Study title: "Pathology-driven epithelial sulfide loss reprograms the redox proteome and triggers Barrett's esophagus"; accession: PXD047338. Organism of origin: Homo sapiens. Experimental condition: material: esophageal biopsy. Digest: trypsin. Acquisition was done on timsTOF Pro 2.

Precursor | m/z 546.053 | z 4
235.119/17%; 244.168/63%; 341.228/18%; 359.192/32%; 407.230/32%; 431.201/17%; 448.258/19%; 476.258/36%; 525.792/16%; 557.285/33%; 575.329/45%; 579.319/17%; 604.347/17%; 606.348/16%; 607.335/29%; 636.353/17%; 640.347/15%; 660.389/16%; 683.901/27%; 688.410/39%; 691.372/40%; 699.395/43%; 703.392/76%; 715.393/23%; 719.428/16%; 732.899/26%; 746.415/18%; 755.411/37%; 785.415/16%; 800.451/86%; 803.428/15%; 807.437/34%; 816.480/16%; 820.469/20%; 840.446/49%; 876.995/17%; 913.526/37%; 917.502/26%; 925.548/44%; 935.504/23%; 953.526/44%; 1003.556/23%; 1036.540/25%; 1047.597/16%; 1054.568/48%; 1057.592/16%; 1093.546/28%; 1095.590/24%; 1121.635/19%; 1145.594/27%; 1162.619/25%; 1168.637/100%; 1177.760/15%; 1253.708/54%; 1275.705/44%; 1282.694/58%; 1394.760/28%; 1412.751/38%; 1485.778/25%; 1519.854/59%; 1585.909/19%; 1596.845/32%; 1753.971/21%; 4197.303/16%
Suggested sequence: ESVLPHLQVQHLTGGLIDPK
How sure: 0.99
Other contenders: none
Formula: C98H161N27O29 | Calculated mass: 2180.1954 Da | Explained intensity: 30% | Taxon: Homo sapiens
Peak assignments:
244.168,y2
359.192,y3
448.258,y9-H2O++
476.258,internal-PHLQ
525.792,y10++
575.329,internal-PHLQV
691.372,b12++
699.395,y7
703.392,y13++
732.899,b13-H2O++
800.451,y8
876.995,y16++
913.526,y9
1003.556,b9
1596.845,b15